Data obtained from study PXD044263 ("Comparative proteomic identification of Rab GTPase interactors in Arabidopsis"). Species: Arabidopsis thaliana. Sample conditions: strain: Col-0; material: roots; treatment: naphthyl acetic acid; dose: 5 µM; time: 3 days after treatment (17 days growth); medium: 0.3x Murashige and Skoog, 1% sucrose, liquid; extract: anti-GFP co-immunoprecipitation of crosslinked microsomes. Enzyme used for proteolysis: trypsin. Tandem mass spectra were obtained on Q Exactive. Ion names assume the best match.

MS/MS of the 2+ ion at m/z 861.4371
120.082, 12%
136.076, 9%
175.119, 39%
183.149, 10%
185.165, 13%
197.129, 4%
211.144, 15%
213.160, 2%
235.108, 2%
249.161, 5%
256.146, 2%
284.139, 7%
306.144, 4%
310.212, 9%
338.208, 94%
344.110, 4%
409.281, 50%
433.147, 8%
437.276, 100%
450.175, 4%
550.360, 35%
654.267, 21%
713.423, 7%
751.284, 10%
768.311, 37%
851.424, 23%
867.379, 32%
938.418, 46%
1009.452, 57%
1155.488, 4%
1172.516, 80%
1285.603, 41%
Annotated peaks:
F immonium: 120.082
Y immonium: 136.076
y1: 175.119
int(LV-CO): 185.165
a2: 197.129
int(LV): 213.160
int(YA): 235.108
int(YAA): 306.144
a3: 310.212
b3: 338.208
a4: 409.281
y3-NH3: 433.147
b4: 437.276
y3: 450.175
b5: 550.360
y5: 654.267
b6: 713.423
y6-NH3: 751.284
y6: 768.311
y7: 867.379
y8: 938.418
y9: 1009.452
y10-NH3: 1155.488
y10: 1172.516
y11: 1285.603
Possible sequences:
1. (-17.03)-QILVIYAAVNGFC(+57.02)DR, almost certain, 99%
Elemental formula: C78H120N20O22S
Calculated mass: 1720.8607 Da
Mass error: -0.6 ppm
Intensity explained: 92%
Backbone bonds with an ion: 10 of 14
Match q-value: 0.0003